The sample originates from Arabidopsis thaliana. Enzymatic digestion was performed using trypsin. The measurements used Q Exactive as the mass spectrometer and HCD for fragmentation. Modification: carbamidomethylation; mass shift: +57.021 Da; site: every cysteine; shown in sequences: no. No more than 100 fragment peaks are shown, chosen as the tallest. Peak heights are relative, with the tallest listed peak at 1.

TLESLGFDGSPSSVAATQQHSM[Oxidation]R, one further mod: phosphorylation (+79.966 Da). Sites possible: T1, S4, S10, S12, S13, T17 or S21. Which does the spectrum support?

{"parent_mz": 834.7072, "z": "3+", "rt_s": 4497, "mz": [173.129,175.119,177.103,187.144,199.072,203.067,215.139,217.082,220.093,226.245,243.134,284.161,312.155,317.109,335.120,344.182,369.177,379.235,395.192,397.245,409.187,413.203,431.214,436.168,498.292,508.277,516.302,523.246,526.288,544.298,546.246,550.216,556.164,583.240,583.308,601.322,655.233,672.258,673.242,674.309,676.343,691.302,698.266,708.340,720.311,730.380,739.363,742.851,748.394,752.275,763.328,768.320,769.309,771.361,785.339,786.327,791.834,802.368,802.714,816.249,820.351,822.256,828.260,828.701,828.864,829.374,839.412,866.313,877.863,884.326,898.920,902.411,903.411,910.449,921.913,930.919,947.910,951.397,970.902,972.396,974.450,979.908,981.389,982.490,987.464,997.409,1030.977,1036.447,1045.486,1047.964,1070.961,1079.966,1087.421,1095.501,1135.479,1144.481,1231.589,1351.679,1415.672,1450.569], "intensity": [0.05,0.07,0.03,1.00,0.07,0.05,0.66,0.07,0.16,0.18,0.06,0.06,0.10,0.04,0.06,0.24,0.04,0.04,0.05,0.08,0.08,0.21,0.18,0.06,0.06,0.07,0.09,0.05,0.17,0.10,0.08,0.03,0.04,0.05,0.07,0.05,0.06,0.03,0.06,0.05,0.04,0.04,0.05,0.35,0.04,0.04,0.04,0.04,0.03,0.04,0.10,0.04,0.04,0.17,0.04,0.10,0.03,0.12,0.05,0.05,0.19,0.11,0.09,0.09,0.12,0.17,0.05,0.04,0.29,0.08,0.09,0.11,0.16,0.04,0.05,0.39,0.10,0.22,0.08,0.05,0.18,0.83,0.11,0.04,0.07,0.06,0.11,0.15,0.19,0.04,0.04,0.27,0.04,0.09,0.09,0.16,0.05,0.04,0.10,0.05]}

Agreement with y13(2+) at 708.340 and y13 at 1415.672 is found for S10 but not for S12. The site that agrees with y13(2+) at 708.340, y11 at 1231.589 and y13 at 1415.672 is S10 and not S13. When tested against y16(2+) at 877.863, y17(2+) at 951.397 and y18(2+) at 979.908, the placement at S10 holds and the placement at S4 does not. The site of modification is S10; the peptide is TLESLGFDGS[Phospho]PSSVAATQQHSM[Oxidation]R.

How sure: near certain, 99%
What each peak is:
  175.119 y1
  187.144 a2
  199.072 ES-H2O internal
  215.139 b2
  217.082 ES internal
  243.134 LE internal
  344.182 b3
  409.187 y3
  413.203 b4-H2O
  431.214 b4
  516.302 a5
  523.246 y9(2+)
  526.288 b5-H2O
  544.298 b5
  546.246 y4
  583.308 b6-H2O
  601.322 b6
  674.309 y5
  676.343 y13-CH4SO(2+)
  708.340 y13(2+)
  720.311 y20(3+)
  730.380 b7-H2O
  742.851 y14-H3PO4(2+)
  748.394 b7
  763.328 y21(3+)
  771.361 y15-H3PO4(2+)
  785.339 y6-NH3
  791.834 y14(2+)
  802.368 y6
  820.351 y15(2+)
  828.701 precursor-H2O(3+)
  839.412 y7-CH4SO
  877.863 y16(2+)
  903.411 y7
  910.449 y8-CH4SO
  930.919 y18-H3PO4(2+)
  947.910 y18-CH4SO(2+)
  951.397 y17(2+)
  970.902 y18-H2O(2+)
  974.450 y8
  979.908 y18(2+)
  987.464 y19-H3PO4(2+)
  1030.977 y20-H3PO4(2+)
  1036.447 y19(2+)
  1045.486 y9
  1047.964 y20-CH4SO(2+)
  1070.961 y20-H2O(2+)
  1079.966 y20(2+)
  1095.501 y21-H3PO4(2+)
  1135.479 y21-H2O(2+)
  1144.481 y21(2+)
  1231.589 y11
  1351.679 y13-CH4SO
  1415.672 y13
Probable second peptide in the scan: GGDNGGDVIDADFTDSN, 2+, precursor 834.84. Ions: y2 220.093, y3 335.120, y4 436.168, y5 583.240, b8 672.258, y6 698.266, y8 884.326, y9 997.409